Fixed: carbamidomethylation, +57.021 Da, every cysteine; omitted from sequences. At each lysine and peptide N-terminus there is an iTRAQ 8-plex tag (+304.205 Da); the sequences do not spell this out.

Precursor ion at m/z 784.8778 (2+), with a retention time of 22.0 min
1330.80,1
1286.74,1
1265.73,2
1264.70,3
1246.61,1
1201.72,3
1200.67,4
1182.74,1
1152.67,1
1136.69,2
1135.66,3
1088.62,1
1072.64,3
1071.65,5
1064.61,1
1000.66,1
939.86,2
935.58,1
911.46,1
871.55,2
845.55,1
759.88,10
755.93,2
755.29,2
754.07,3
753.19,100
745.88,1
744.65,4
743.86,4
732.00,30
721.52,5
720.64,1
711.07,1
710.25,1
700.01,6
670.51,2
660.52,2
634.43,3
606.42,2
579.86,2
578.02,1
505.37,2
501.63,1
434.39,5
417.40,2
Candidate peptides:
1) EAEQM(+15.99)GGELER: 90%
Molecular formula: C56[13C]7H105N18[15N]O25S; Monoisotopic mass: 1567.7455 Da; Mass error: -2.8 ppm; Matched intensity: 9%; Bonds covered: 4 of 10; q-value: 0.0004; Protein match: Nuclear mitotic apparatus protein 1 (Numa1, F1LW91); Order taken from the database: A2-E3, Q4-E8, E10-R11
Fragment annotation:
417.40  y3
434.39  b1
606.42  a3
634.43  b3
744.65  b4-H2O
1152.67  b8
1265.73  b9

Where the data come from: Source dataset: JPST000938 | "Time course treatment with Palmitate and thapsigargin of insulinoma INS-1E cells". Derived from Rattus rattus. The digest was prepared with trypsin. For these measurements the instrument was LTQ Orbitrap Velos and fragmentation was done by CID. Fragment tolerance: 0.5 m/z.